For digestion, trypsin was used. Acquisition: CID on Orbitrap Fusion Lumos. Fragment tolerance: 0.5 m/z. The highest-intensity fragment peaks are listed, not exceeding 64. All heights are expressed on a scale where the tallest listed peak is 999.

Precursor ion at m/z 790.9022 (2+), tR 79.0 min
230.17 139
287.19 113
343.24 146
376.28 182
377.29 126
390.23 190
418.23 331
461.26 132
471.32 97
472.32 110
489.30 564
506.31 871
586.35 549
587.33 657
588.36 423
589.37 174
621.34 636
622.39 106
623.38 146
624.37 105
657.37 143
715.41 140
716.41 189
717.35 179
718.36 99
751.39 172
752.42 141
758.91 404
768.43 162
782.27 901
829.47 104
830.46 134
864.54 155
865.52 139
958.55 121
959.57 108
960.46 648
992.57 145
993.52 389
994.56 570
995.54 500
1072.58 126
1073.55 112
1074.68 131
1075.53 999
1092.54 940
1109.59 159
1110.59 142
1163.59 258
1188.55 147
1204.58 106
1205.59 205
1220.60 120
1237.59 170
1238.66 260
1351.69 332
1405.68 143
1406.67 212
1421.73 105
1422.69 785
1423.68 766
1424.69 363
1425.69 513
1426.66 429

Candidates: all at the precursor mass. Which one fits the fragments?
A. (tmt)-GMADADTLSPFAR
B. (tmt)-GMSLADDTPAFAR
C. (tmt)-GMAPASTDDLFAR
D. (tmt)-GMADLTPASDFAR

C = (tmt)-GMAPASTDDLFAR. b and y ions that find a matching peak: 7 for A, 5 for B, 14 for C and 10 for D.

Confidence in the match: 0.99
Identified fragments:
287.19  b1
376.28  y3-NH3
390.23  a2
418.23  b2
461.26  a3
471.32  b3-H2O
489.30  b3
506.31  y4
586.35  b4
621.34  y5
622.39  y5 iso1
657.37  b5
716.41  a6
782.27  prec-H2O 2+
960.46  b8
1075.53  b9
1092.54  y10
1163.59  y11
1188.55  b10
1406.67  b12